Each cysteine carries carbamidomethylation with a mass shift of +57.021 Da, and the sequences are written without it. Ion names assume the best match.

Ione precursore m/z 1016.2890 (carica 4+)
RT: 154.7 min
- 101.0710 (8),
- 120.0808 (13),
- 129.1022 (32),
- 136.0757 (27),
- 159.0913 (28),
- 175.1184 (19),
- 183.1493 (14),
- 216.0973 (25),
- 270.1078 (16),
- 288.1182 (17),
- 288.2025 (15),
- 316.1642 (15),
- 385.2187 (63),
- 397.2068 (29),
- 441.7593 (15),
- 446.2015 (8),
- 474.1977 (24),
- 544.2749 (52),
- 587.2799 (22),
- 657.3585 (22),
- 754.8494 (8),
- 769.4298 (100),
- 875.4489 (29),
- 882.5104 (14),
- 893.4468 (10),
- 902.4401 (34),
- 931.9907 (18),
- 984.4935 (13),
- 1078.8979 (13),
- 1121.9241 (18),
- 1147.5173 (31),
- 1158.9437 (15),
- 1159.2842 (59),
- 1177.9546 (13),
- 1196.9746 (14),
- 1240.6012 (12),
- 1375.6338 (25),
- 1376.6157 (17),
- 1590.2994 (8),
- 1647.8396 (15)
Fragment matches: y7 = 769.4298, y7^2 = 385.2187, y8 +L = 882.5104, y8^2 = 441.7593, y31^3 = 1158.9437, b3 +ESA = 288.1182, b4 +W = 474.1977, b5 +I = 587.2799, b28^2 = 1590.2994, y1-18 = 129.1022, b3-18 = 270.1078, a4 = 446.2015, imm Q = 101.0710, imm W = 159.0913, y31^3 13C = 1159.2842
Proposed peptide: ESAWILQQEDTDRPSISSNRPWGLVSLLLPSAPNRK as its M+1 isotope (0.60)

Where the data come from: Sample origin: Homo sapiens. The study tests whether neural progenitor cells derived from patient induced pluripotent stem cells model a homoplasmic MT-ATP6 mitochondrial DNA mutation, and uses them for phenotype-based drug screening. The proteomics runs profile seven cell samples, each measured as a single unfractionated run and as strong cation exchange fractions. The proteins were cleaved with trypsin. Tandem mass spectra were obtained by HCD.